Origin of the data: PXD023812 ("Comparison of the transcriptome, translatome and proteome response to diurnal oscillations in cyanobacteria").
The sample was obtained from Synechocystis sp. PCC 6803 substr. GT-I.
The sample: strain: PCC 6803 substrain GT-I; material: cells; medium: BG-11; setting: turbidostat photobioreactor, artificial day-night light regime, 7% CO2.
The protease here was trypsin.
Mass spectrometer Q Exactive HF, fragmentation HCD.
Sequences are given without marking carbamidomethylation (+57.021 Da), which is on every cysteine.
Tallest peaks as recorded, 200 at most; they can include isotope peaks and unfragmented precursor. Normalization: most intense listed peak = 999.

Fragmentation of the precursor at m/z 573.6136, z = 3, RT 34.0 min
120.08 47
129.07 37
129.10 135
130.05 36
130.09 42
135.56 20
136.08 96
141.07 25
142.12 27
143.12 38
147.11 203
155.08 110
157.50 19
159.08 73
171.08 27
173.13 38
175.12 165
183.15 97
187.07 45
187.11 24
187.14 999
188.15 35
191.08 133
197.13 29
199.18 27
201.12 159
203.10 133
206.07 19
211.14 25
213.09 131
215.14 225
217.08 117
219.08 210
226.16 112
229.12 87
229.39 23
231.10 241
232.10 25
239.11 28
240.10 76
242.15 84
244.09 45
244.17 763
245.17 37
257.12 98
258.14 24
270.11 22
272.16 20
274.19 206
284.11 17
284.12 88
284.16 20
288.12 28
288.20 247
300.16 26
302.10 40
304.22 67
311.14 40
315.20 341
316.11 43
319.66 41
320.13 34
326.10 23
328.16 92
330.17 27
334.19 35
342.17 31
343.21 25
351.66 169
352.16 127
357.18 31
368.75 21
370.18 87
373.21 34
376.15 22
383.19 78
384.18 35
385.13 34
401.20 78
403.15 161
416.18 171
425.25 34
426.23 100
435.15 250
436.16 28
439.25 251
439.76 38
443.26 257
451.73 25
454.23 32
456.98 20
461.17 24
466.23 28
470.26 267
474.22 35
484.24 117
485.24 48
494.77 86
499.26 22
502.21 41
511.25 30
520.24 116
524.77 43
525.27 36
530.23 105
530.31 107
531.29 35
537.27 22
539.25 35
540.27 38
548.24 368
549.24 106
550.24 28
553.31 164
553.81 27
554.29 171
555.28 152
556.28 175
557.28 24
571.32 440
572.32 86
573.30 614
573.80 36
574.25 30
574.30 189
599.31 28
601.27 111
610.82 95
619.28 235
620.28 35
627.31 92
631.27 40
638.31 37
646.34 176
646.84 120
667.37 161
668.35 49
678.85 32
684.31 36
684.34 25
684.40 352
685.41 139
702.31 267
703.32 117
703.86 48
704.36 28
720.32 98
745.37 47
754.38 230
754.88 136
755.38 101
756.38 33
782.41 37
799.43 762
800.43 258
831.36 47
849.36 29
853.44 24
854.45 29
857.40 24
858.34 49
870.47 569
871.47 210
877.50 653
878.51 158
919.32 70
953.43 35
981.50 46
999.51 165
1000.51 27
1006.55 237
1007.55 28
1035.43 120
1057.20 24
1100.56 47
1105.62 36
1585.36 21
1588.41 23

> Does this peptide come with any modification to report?
Reportable modification: yes; oxidation on M1.

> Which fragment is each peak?
ion	m/z
y1-H2O+	129.10
y1-NH3+	130.09
y1+	147.11
b2-CH4SO+	155.08
int. AD-CO	159.08
int. AD	187.07
a2+	191.08
int. DL-CO	201.12
int. TE-CO	203.10
int. TE-H2O	213.09
int. TD	217.08
b2+	219.08
y2-H2O+	226.16
int. DL	229.12
int. TE	231.10
int. TE M+1	232.10
int. IQ	242.15
y2+	244.17
y2+ M+1	245.17
int. QQ	257.12
int. ATD-H2O	270.11
int. ATD	288.12
int. DLA	300.16
y3+	315.20
int. EAD	316.11
b3+	320.13
int. QQA	328.16
int. TDL	330.17
int. DIQ	357.18
int. ATDL	401.20
y4-H2O+	425.25
y4-NH3+	426.23
b4+	435.15
b4+ M+1	436.16
y4+	443.26
b5-CH4SO+	484.24
int. DIQQ	485.24
a5+	520.24
b5-H2O+	530.23
b5+	548.24
b5+ M+1	549.24
b5+ M+2	550.24
y5-NH3+	554.29
b6-CH4SO+	555.28
y5+	571.32
y5+ M+1	572.32
b6-H2O+	601.27
b6+	619.28
b6+ M+1	620.28
y6+	684.40
y6+ M+1	685.41
b7-H2O+	702.31
b7-H2O+ M+1	703.32
b7+	720.32
y7-NH3+	782.41
y7+	799.43
y7+ M+1	800.43
b8-H2O+	831.36
b8+	849.36
y8-NH3+	853.44
y8+	870.47
y8+ M+1	871.47
y9-H2O+	981.50
y9+	999.51
y9+ M+1	1000.51
b10+	1035.43
y10+	1100.56

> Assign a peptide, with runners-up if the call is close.
M(ox)ATDLATEADIQQAPK
Match probability: 99%

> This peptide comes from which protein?
Translation initiation factor IF-3 (infC, P72874), residues 147 to 162.